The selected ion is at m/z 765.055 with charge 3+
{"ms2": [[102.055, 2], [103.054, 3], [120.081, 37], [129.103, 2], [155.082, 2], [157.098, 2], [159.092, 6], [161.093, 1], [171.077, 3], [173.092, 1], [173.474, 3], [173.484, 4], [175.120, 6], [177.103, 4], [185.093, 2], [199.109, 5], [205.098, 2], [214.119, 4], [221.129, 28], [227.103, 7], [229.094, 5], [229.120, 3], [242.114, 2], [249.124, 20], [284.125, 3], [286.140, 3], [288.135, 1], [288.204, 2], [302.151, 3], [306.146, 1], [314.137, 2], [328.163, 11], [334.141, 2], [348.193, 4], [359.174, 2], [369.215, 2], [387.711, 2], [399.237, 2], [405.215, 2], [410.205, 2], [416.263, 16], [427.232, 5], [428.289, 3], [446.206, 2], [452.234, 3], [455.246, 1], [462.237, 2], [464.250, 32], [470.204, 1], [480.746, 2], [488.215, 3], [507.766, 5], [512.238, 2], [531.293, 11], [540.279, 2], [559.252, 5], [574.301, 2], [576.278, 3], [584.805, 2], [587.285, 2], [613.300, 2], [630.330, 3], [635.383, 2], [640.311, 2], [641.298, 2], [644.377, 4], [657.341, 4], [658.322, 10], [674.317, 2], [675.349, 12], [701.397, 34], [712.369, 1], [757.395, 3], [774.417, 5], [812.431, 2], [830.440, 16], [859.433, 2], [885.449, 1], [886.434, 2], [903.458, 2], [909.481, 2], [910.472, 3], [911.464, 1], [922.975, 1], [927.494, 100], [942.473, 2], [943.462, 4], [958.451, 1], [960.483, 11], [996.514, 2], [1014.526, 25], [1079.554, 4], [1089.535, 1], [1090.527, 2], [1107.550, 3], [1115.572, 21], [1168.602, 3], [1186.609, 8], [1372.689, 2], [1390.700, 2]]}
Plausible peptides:
* TFVNNVVEGFATSPEGIDQLR: secure
Calculated monoisotopic mass: 2292.1386 Da | Explained intensity: 87% | Cleavages seen: 19 of 20 | From protein: Phosphoenolpyruvate synthase (DVU_1833, Q72B07) | Protein positions: 140-160 | Protein's organism: Nitratidesulfovibrio vulgaris
Ions assigned:
- y1, 175.120
- y2, 288.204
- y3, 416.263
- y4, 531.293
- y5, 644.377
- y6, 701.397
- y7, 830.440
- y8, 927.494
- y8 2+, 464.250
- y9, 1014.526
- y9 2+, 507.766
- y10, 1115.572
- y11, 1186.609
- y13, 1390.700
- b2, 249.124
- b3, 348.193
- b4, 462.237
- b5, 576.278
- b6, 675.349
- b7, 774.417
- b8, 903.458
- b9, 960.483
- b10, 1107.550
- y3-NH3, 399.237
- y7-H2O, 812.431
- y8-H2O, 909.481
- y8-NH3, 910.472
- y8-H2O 2+, 455.246
- y9-H2O, 996.514
- y11-H2O, 1168.602
- y11-H2O 2+, 584.805
- y13-H2O, 1372.689
- b5-NH3, 559.252
- b6-H2O, 657.341
- b6-NH3, 658.322
- b7-NH3, 757.395
- b8-H2O, 885.449
- b8-NH3, 886.434
- b9-H2O, 942.473
- b9-NH3, 943.462
- b10-H2O, 1089.535
- b10-NH3, 1090.527
- a2, 221.129
- a10, 1079.554
- int(AT-H2O), 155.082
- int(SP-CO), 157.098
- int(AT), 173.092
- int(GF-CO), 177.103
- int(SP), 185.093
- int(PE-CO), 199.109
- int(GF), 205.098
- int(VN), 214.119
- int(PE), 227.103
- int(NN), 229.094
- int(VE), 229.120
- int(PEG), 284.125
- int(VEG), 286.140
- int(SPE), 314.137
- int(VNN), 328.163
- int(EGF), 334.141
- int(VNNV), 427.232
- int(PEGID), 512.238
- immonium E, 102.055
- immonium F, 120.081

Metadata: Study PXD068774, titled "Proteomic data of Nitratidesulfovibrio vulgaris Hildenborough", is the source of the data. Sample origin: Nitratidesulfovibrio vulgaris str. Hildenborough. Cell pellets freeze-thaw lysed, deoxycholate, DTT/IAA, in-solution trypsin digestion, BSA spike, C18 ziptip desalting; nanoLC C18 120-min gradient, Orbitrap Fusion positive mode, CID MS2 in ion trap, label-free. Experimental condition: strain: Hildenborough DSM 644; material: whole cell pellet; treatment: no sulfamethoxazole; dose: 0 µM; medium: hydrogen, acetate, sulfate; time: day 31, late stationary phase; extract: tryptic digest of crude extract. Enzymatic digestion was performed using trypsin. Run on Orbitrap Fusion, fragmented with HCD.